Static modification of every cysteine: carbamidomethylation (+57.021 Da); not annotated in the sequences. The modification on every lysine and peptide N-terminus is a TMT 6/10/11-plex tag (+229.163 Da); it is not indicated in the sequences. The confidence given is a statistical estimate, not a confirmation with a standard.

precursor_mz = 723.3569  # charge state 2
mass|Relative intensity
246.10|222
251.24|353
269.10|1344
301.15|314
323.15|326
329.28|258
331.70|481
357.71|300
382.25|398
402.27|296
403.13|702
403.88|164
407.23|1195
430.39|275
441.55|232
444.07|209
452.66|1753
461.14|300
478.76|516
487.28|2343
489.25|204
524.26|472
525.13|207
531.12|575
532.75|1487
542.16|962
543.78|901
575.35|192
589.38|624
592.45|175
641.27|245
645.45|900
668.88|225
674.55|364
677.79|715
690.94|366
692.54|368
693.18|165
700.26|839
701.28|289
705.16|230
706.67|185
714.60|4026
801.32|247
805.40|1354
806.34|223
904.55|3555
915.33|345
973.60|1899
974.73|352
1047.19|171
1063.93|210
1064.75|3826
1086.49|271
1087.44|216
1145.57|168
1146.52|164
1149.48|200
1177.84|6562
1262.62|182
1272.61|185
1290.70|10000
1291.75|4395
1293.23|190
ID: ATENCVCILH (confidence 99%)
Explained intensity: 65%
Backbone bonds with an ion: 9 of 9
From protein: Plakophilin-2 (PKP2, Q99959)
Taxon: Homo sapiens
Stretches of unproven order: none
Labelled peaks: 1290.70 = b9, 1177.84 = b8, 1291.75 = b9 iso1, 714.60 = prec-H2O 2+, 1064.75 = b7, 904.55 = b6, 805.40 = b5, 269.10 = y2, 542.16 = y4, 645.45 = b4, 524.26 = y4-H2O, 382.25 = y3, 251.24 = y2-H2O, 915.33 = y7, 301.15 = b1, 402.27 = b2, 801.32 = y6, 641.27 = y5, 806.34 = b5 iso1, 525.13 = y4-H2O iso1

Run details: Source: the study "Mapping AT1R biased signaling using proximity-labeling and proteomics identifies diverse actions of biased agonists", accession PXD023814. The biological material was derived from Homo sapiens. Experimental condition: material: cells (streptavidin-enriched proximity-labeled proteins); genotype: doxycycline-inducible AT1R-APEX overexpression; extract: biotin-streptavidin enrichment; method: TMT multiplexed labeling, Orbitrap. Protein digestion was performed with trypsin. Fragmented using CID. Fragment masses are of low resolution, good to about 0.5 m/z.